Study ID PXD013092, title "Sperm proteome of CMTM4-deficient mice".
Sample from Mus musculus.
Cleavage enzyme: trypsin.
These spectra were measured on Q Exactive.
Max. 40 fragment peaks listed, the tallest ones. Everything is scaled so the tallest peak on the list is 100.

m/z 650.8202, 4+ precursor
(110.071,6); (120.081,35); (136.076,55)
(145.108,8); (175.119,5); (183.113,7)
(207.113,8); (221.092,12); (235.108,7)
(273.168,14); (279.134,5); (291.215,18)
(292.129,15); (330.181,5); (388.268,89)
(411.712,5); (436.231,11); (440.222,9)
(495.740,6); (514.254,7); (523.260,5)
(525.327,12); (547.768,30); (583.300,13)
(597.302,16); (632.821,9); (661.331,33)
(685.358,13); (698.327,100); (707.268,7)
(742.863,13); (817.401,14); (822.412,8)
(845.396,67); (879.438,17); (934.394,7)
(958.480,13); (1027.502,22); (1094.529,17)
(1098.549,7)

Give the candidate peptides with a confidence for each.
(itraq4)-QYFDFLSAYGAVSQGHC(cam)HPK(itraq4) (prob. 99%)

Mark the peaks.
{"110.07": "imm H", "120.08": "imm F", "136.08": "imm Y", "145.11": "intact tag", "207.11": "int AY-28", "221.09": "int YG", "235.11": "int AY", "273.17": "b(1)", "291.22": "y(1)", "292.13": "int AYG", "388.27": "y(2)", "411.71": "y(5)^2", "436.23": "b(2)", "440.22": "y(6)^2", "495.74": "y(7)-17^2", "525.33": "y(3)", "547.77": "y(8)^2", "583.30": "b(3)", "597.30": "y(9)^2", "632.82": "y(10)^2", "661.33": "y(11)^2", "685.36": "y(4)", "698.33": "b(4)", "742.86": "y(12)^2", "817.40": "a(5)", "822.41": "y(5)", "845.40": "b(5)", "879.44": "y(6)", "958.48": "b(6)", "1027.50": "b(7)-18", "1094.53": "y(8)"}

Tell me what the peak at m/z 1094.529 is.
The m/z 1094.529 peak is y(8), meaning the last 8 residues (SQGHCHPK), charge 1+.

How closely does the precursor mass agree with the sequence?
Using the theoretical m/z of 650.8203, one obtains an error of -0.2 ppm.

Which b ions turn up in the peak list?
b1, b2, b3, b4, b5 and b6.